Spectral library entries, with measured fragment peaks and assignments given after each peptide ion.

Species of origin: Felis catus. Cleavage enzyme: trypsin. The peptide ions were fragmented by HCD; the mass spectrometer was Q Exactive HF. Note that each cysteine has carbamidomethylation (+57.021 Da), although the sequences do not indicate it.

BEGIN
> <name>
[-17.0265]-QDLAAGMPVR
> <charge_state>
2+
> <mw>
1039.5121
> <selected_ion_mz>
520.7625
m/z,Height,Annotation
72.082,20.8,V immonium
74.061,3.8,
75.402,3.6,
84.045,17.2,a1
84.081,30.5,
86.092,6.1,
86.097,100.0,L/I immonium
89.061,5.1,
91.148,3.2,
101.071,13.9,Q immonium
102.056,20.3,
104.053,6.8,M immonium
106.383,3.5,
120.081,13.2,
123.984,3.6,
129.102,22.9,
130.086,15.7,
132.102,5.1,
133.086,6.7,
136.076,18.7,
147.113,20.9,
153.383,3.4,
169.133,4.6,PV-CO internal
173.072,3.5,
175.119,23.9,y1
187.072,5.0,
197.129,15.7,PV internal
203.066,5.3,
208.376,24.5,
225.122,4.6,
228.099,5.9,
240.095,4.0,
262.138,7.2,
299.062,8.4,
301.057,4.5,
312.137,5.1,
340.148,19.0,b3
344.975,4.9,
353.181,5.4,
354.216,5.6,y3-NH3
371.240,7.6,y3
381.104,7.1,
407.101,5.5,
409.103,14.1,
411.187,3.8,b4
459.268,7.2,
502.262,4.1,
541.363,3.9,
559.303,21.4,y5
615.365,4.1,
630.339,8.1,y6
701.385,7.4,
929.340,4.5,
END
Confidence: confident